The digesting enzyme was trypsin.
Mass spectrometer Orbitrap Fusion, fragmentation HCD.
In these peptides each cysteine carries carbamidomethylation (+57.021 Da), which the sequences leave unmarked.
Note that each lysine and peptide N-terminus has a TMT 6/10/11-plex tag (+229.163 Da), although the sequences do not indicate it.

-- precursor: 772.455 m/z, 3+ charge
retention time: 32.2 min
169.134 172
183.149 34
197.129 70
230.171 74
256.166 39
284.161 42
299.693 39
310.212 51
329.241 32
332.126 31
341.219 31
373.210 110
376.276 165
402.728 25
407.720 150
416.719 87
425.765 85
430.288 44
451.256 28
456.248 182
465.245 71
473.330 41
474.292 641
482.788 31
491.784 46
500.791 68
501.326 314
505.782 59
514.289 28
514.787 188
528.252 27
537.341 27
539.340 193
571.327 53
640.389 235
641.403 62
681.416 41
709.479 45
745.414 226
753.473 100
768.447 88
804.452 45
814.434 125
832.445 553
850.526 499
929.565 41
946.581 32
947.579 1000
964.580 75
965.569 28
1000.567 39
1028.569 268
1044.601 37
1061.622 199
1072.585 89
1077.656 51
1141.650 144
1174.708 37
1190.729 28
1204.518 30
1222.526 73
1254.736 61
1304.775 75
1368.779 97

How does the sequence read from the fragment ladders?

Charge 3+ and m/z 772.455 put the neutral mass of the precursor at 2314.343 Da.

Start at 19.018 (water plus a proton) and follow the y series from the C-terminus:
y1 376.276: +357.258 = K(+229.16)
y2 539.340: +163.064 = Y
y3 640.389: +101.049 = T
y4 753.473: +113.084 = L/I
y5 850.526: +97.053 = P
y6 947.579: +97.053 = P
y7 1061.622: +114.043 = N
y8 1174.708: +113.086 = L/I
Gap from the last y ion to MH+: 1140.64 = a stretch that the mass alone does not identify

b series read N-terminus first; origin at a proton (1.007):
b1 329.241: +328.234 = V with the terminal +229.16
b2 430.288: +101.047 = T
b3 501.326: +71.038 = A
b5 745.414: +244.088 = a mass that would fit D + E, or M(+15.99) + P
b6 832.445: +87.031 = S
b8 1028.569: +196.124 = a mass that would fit P + V
b9 1141.650: +113.081 = L/I
b10 1254.736: +113.086 = L/I
b11 1368.779: +114.043 = N

Reading, N- to C-terminus: VTA<244.088>S<196.124>LLNPPLTYK (unresolved stretches are given as masses). Read L as L or I.

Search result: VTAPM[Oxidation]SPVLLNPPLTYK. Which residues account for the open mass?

PM[Oxidation] accounts for the 244.088 gap (calc. 244.088).
PV accounts for the 196.124 gap (calc. 196.121).
Total: 2314.338 Da calculated, 2314.343 Da from the precursor.

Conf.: secure, 99%
Peaks accounted for: [(376.276, "y1"), (539.340, "y2"), (640.389, "y3"), (753.473, "y4"), (850.526, "y5"), (425.765, "y5++"), (947.579, "y6"), (474.292, "y6++"), (1061.622, "y7"), (1174.708, "y8"), (329.241, "b1"), (430.288, "b2"), (501.326, "b3"), (745.414, "b5"), (832.445, "b6"), (1028.569, "b8"), (1141.650, "b9"), (1254.736, "b10"), (1368.779, "b11"), (929.565, "y6-H2O"), (1044.601, "y7-NH3"), (681.416, "b5-CH4SO"), (768.447, "b6-CH4SO"), (814.434, "b6-H2O"), (1077.656, "b9-CH4SO"), (1304.775, "b11-CH4SO"), (473.330, "a3"), (804.452, "a6"), (1000.567, "a8"), (169.134, "internal PV-CO"), (197.129, "internal PV"), (284.161, "internal SPV"), (310.212, "internal PVL"), (332.126, "internal PM[Oxidation]S"), (341.219, "internal LLN"), (528.252, "internal PM[Oxidation]SPV"), (537.341, "internal PVLLN"), (230.171, "cleaved tag")]